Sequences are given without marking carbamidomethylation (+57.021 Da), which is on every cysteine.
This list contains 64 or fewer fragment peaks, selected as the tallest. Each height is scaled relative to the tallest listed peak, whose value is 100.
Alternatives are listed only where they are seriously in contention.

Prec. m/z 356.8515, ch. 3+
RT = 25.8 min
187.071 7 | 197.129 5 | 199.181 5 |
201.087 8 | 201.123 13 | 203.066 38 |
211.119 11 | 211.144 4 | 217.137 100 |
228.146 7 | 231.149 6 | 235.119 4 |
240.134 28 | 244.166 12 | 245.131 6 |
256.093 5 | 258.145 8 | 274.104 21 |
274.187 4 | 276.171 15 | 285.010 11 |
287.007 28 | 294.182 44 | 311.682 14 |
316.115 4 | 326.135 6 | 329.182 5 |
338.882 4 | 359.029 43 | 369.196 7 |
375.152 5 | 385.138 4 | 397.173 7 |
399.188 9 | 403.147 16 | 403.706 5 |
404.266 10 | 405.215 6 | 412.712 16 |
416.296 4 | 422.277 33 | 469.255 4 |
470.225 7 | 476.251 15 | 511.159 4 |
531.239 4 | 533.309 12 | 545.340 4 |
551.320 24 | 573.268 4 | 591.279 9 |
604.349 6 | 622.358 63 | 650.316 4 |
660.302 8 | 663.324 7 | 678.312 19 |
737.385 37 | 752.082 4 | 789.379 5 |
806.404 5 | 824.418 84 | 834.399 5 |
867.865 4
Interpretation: MISDAEKFK [0.99]
PTMs: none
Molecular formula: C47H77N11O15S
Explained intensity: 71%
Cleavages seen: 7 of 8
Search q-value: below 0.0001
Protein match: Ribosome-associated molecular chaperone SSB1 (SSB1, G0SCU5)
Organism: Chaetomium thermophilum
Precursor neutral mass: 1067.533 Da
Order not fixed by the main ion series: F8-K9
Assigned peaks: 217.137 -> a2; 824.418 -> y7; 622.358 -> y5; 294.182 -> y2; 203.066 -> int(SD); 737.385 -> y6; 422.277 -> y3; 240.134 -> int(EK-H2O); 551.320 -> y4; 274.104 -> int(SDA); 403.147 -> int(SDAE); 412.712 -> y7 2+; 276.171 -> y2-H2O; 476.251 -> int(AEKF); 311.682 -> y5 2+; 201.123 -> int(IS); 533.309 -> y4-H2O; 404.266 -> y3-H2O; 201.087 -> int(AE); 258.145 -> int(EK); 369.196 -> y6 2+; 187.071 -> int(DA); 604.349 -> y5-H2O; 245.131 -> b2; 405.215 -> int(EKF); 329.182 -> int(AEK); 806.404 -> y7-H2O; 256.093 -> int(SDA-H2O); 403.706 -> y7-H2O 2+; 469.255 -> y8 2+; 316.115 -> int(DAE)

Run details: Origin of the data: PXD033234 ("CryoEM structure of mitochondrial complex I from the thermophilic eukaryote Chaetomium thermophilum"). Sample organism: Thermochaetoides thermophila. Conditions of this sample: material: purified mitochondrial complex I. Protein digestion was performed with trypsin. Spectra were acquired by HCD fragmentation; the instrument was Orbitrap Fusion Lumos.